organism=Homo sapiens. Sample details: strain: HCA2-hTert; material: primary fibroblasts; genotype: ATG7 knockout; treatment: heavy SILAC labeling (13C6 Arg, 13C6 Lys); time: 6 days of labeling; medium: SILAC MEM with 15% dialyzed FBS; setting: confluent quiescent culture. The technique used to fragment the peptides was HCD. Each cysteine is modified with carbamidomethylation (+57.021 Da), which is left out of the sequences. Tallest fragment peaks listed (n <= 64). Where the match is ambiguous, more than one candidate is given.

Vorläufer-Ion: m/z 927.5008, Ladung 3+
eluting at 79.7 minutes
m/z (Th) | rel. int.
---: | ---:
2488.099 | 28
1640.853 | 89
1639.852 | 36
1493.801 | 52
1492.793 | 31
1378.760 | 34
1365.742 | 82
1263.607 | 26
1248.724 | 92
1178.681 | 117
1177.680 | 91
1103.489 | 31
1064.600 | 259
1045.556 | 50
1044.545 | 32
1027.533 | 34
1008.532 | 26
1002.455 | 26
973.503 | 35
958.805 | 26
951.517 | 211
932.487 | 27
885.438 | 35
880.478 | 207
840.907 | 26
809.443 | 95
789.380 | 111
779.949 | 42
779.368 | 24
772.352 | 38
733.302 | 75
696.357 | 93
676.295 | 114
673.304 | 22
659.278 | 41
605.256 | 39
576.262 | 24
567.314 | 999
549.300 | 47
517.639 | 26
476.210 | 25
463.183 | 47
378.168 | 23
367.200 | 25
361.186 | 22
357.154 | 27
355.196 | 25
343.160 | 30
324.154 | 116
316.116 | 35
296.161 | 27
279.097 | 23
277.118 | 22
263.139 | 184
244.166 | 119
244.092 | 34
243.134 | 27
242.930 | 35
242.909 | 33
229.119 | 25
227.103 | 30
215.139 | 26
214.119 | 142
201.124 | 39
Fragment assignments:
- y5, 567.314
- y10, 1064.600
- y9, 951.517
- y8, 880.478
- y2, 244.166
- y11 13C, 1178.681
- internal EPP, 324.154
- y7, 809.443
- y6, 696.357
- y12, 1248.724
- y11, 1177.680
- y14 13C, 1493.801
- internal FDEA, 463.183
- y5-H2O, 549.300
- y15, 1639.852
- internal DEA, 316.116
- y14, 1492.793
- internal EP, 227.103
- internal LE, 243.134
- internal LT, 215.139
- b4-H2O, 355.196
Sequence: SALTQKGLKN(+0.98)VFDEAILAALEPPEPK
Est. probability: 0.50
Runners-up: SALTQ(+0.98)KGLKNVFDEAILAALEPPEPK, 0.25; SALTQKGLKNVFDEAILAALEPPEPK selected as M+1, 0.15
Taxon: Homo sapiens